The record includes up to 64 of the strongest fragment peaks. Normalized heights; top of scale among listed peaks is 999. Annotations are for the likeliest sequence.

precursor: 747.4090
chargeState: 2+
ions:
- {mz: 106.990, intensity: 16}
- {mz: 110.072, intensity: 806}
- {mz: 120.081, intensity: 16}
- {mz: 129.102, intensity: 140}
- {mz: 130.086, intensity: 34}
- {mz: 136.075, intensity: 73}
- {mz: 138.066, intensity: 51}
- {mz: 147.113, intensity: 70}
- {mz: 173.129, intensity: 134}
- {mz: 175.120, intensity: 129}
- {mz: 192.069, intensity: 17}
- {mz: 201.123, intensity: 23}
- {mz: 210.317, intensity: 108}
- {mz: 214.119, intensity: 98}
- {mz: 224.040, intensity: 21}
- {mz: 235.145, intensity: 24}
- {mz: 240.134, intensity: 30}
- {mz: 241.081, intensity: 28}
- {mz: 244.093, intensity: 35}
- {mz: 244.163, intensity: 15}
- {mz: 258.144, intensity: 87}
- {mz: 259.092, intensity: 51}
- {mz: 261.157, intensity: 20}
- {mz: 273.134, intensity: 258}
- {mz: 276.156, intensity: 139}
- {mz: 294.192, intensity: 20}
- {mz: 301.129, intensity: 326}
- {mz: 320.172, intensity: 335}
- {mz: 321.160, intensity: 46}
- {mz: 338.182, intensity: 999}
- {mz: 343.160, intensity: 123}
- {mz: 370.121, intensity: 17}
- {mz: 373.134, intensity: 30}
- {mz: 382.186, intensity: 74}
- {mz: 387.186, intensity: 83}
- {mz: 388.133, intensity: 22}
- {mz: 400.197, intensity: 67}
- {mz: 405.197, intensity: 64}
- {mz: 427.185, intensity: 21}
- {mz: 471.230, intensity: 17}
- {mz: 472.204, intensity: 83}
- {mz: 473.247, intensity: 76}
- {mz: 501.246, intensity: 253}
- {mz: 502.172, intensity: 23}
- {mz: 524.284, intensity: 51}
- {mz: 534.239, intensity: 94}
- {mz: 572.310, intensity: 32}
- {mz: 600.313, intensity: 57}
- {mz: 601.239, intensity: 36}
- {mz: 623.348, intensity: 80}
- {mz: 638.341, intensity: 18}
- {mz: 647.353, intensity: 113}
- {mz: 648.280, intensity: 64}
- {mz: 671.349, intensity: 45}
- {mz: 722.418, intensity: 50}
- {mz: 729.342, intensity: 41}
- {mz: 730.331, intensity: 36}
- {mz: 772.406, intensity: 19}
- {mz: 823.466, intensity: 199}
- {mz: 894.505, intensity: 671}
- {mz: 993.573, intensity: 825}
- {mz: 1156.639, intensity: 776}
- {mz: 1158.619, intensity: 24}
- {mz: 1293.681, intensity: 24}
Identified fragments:
y1	175.120
y4	524.284
y5	623.348
y6	722.418
y7	823.466
y8	894.505
y9	993.573
y11	1293.681
y11++	647.353
b2	201.123
b3	338.182
b4	501.246
b5	600.313
b6	671.349
b7	772.406
b11	1156.639
y2-NH3	321.160
y11-H2O++	638.341
b3-H2O	320.172
a2	173.129
a4	473.247
HY-CO internal	273.134
HY internal	301.129
HYV internal	400.197
imm H	110.072
imm Y	136.075
Top candidate: SIHYVATVVSVYR
Confidence: very strong
Other candidates: -
Mods: none
Calculated monoisotopic mass: 1492.8038 Da
Error: -0.2 ppm
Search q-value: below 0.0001
Taxon: Bacillus subtilis
Measured neutral mass: 1492.803 Da

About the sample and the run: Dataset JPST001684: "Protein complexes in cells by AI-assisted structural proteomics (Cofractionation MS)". The sample analysed here came from Bacillus subtilis subsp. subtilis str. 168. The enzyme used for digestion was trypsin. The data come from Q Exactive.